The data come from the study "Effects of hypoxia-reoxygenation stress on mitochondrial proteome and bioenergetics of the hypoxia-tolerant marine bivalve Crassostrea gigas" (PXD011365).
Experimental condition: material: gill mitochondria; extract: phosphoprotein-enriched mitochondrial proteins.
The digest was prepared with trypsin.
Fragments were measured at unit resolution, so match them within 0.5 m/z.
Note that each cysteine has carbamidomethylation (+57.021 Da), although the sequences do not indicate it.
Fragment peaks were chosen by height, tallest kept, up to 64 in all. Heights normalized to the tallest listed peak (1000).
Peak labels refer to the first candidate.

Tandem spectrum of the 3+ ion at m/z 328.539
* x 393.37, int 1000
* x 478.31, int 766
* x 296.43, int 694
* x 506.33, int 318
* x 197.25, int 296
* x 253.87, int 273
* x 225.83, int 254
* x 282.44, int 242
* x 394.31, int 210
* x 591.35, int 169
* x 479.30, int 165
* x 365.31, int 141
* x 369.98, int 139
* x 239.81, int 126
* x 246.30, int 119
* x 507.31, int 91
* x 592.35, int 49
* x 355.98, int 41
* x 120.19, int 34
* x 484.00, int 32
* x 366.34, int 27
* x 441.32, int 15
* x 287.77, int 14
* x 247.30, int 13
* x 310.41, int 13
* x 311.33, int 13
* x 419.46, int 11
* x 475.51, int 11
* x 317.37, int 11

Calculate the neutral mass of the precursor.
982.595 Da. Working: subtract the proton mass 1.00728 from the m/z, then multiply by 3.

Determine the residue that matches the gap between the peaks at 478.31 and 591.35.
The difference is 113.04, which corresponds to leucine or isoleucine (L/I), residue mass 113.08.

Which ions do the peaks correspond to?
393.37 y3, 478.31 b4, 296.43 b5++, 506.33 y4, 197.25 y3++, 253.87 y4++, 394.31 y3 iso1, 591.35 b5, 479.30 b4 iso1, 365.31 b3, 369.98 b6++, 239.81 b4++, 246.30 y2, 507.31 y4 iso1, 592.35 b5 iso1, 120.19 Imm-F, 366.34 b3 iso1

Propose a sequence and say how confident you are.
NHILLFVK [confident]

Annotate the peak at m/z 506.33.
m/z 506.33, ion y4, the last 4 residues (LFVK), charge 1+.

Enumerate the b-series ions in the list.
b3, b4, b5 and b6.

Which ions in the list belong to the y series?
y2, y3 and y4.